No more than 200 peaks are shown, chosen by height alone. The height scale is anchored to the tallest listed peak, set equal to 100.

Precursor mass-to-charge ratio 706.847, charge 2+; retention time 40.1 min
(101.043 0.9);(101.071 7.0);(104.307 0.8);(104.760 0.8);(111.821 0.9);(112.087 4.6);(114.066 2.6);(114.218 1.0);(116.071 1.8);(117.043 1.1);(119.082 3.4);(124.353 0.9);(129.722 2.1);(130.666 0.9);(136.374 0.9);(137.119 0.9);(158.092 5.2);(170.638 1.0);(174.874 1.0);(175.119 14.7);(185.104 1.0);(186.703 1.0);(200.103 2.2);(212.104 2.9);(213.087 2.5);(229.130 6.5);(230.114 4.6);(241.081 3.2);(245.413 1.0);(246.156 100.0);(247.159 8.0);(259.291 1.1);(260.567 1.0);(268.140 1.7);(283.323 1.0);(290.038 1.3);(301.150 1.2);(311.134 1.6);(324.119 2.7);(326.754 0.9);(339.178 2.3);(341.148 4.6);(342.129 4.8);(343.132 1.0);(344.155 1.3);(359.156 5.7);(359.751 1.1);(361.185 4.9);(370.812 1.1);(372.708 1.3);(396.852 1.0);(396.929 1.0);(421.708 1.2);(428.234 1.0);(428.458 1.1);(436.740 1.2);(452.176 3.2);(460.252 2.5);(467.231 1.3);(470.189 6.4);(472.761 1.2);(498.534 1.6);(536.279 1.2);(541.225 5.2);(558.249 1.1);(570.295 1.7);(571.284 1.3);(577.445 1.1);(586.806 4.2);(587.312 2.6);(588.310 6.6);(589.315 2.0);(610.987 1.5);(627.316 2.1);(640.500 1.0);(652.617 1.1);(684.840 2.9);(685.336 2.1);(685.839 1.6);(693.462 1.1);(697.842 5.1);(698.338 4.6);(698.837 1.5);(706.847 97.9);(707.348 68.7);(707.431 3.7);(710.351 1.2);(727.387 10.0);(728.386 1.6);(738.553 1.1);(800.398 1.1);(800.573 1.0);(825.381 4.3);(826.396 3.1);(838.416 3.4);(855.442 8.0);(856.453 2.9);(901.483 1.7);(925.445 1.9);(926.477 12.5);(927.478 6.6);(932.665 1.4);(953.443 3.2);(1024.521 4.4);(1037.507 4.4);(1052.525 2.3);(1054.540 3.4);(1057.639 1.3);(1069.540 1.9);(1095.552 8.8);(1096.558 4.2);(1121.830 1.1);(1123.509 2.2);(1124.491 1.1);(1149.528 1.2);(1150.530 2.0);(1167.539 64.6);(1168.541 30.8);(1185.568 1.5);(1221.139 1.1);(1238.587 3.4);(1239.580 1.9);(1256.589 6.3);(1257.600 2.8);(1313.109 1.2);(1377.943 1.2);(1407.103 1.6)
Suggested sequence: (-17.03)-QETQAQRQVDAR - 0.99
Molecular formula: C56H93N21O22
Explained intensity: 82%
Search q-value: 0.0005
Source protein: Myeloid cell nuclear differentiation antigen (MNDA, P41218)
Ion assignments: Imm-Q at 101.07, Imm-R-NH3 at 112.09, y(1)-NH3 at 158.09, y(1) at 175.12, int QA at 200.10, int TQ-H2O at 212.10, a(2) at 213.09, y(2)-NH3 at 229.13, int TQ at 230.11, b(2) at 241.08, y(2) at 246.16, y(2) isotope at 247.16, int TQA at 301.15, b(3)-H2O at 324.12, int ETQ-H2O at 341.15, b(3) at 342.13, b(3) isotope at 343.13, y(3)-NH3 at 344.16, int ETQ at 359.16, y(3) at 361.19, y(6)++ at 372.71, y(7)-NH3++ at 428.23, y(7)++ at 436.74, b(4)-H2O at 452.18, y(4) at 460.25, b(4) at 470.19, y(9)++ at 536.28, b(5) at 541.23, y(5)-H2O at 570.30, y(5)-NH3 at 571.28, y(10)++ at 586.81, y(10)++ isotope at 587.31, y(5) at 588.31, y(5) isotope at 589.32, p-H2O++ at 697.84, p-H2O++ isotope at 698.34, p-H2O++ 2nd isotope at 698.84, p++ at 706.85, p++ isotope at 707.35, y(6)-NH3 at 727.39, y(6)-NH3 isotope at 728.39, b(7) at 825.38, y(7)-NH3 at 855.44, a(8) at 925.45, y(8)-NH3 at 926.48, y(8)-NH3 isotope at 927.48, b(8) at 953.44, a(9) at 1024.52, b(9) at 1052.53, y(9)-NH3 at 1054.54, b(10)-H2O at 1149.53, b(10)-NH3 at 1150.53, b(10) at 1167.54, b(10) isotope at 1168.54, b(11) at 1238.59, b(11) isotope at 1239.58

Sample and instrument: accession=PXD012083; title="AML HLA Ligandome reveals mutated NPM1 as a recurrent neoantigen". Source species: Homo sapiens. Sample conditions: material: peripheral blood mononuclear cells; clinical group: acute myeloid leukemia; extract: HLA-bound peptides (immunoprecipitation). Protease digestion: not performed. MS2 fragmentation method: HCD.